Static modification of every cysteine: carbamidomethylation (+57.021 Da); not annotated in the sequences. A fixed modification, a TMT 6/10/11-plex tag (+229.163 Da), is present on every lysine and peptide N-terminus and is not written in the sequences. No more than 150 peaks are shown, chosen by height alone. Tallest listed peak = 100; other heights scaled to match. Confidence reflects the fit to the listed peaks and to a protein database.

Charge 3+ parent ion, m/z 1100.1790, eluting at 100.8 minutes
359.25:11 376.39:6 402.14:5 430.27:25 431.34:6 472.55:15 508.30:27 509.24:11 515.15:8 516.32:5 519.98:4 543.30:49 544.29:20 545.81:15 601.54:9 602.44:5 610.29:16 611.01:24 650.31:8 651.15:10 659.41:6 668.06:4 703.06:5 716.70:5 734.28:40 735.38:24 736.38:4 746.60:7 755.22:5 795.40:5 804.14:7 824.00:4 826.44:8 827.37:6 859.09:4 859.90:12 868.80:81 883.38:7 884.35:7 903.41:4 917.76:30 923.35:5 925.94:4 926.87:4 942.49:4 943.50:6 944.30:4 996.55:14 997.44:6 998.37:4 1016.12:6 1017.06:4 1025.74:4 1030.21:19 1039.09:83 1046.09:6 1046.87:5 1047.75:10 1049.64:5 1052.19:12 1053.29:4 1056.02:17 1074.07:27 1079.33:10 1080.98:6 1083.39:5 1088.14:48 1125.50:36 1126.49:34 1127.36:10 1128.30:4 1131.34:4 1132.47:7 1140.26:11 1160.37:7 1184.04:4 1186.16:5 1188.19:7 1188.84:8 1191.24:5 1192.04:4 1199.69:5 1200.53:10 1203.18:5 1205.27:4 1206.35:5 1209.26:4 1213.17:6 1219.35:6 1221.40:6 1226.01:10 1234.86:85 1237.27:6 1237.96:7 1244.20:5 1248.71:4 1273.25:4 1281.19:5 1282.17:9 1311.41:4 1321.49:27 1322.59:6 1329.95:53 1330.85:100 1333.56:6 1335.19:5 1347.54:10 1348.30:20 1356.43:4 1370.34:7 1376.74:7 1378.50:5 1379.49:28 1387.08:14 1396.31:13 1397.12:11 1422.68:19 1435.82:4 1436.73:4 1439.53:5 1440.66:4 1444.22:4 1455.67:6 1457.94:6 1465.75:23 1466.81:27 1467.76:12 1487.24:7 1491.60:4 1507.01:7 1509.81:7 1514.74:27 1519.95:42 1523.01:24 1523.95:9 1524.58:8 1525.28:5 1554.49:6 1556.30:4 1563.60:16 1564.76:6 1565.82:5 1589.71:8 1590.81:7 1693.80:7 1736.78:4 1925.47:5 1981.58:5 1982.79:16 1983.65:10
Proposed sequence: EALPWGLEPQDVQSSDEMRS(ph)PEGYLR, probability 99%
Calculated monoisotopic mass: 3297.5216 Da | Mass error: -2.0 ppm | Explained intensity: 34% | Bond coverage: 12 of 25 | Protein match: Zinc finger protein 768 (ZNF768, Q9H5H4) | Protein positions: 4-29 | Observed mass: 3297.515 Da
Assigned peaks: 508.30 = y_4, 734.28 = y_6, 917.76 = y_15++, 1039.09 = y_17++, 1329.95 = y_22++, 359.25 = b_1, 430.27 = b_2, 543.30 = b_3, 826.44 = b_5, 996.55 = b_7, 1125.50 = b_8, 1465.75 = b_11, 1056.02 = b_17++, 1396.31 = b_22++, 545.81 = y_9-H3PO4++, 610.29 = y_10-H3PO4++, 868.80 = y_15-H3PO4++, 925.94 = y_16-H3PO4++, 1188.19 = y_21-H3PO4++, 1281.19 = y_22-H3PO4++, 1387.08 = b_22-H2O++, 650.31 = y_16+++ or y_10-H2O++, 431.34 = b_2 isotope, 509.24 = y_4 isotope, 544.29 = b_3 isotope, 735.38 = y_6 isotope, 997.44 = b_7 isotope

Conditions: The biological source of the sample is Homo sapiens. Sample conditions: strain: HEK293T; material: cells; extract: phosphopeptide enrichment (Fe-NTA); fraction: 5. The protease used was trypsin. Instrument: Orbitrap Fusion Lumos, CID. Fragment m/z values are accurate only to about 0.5.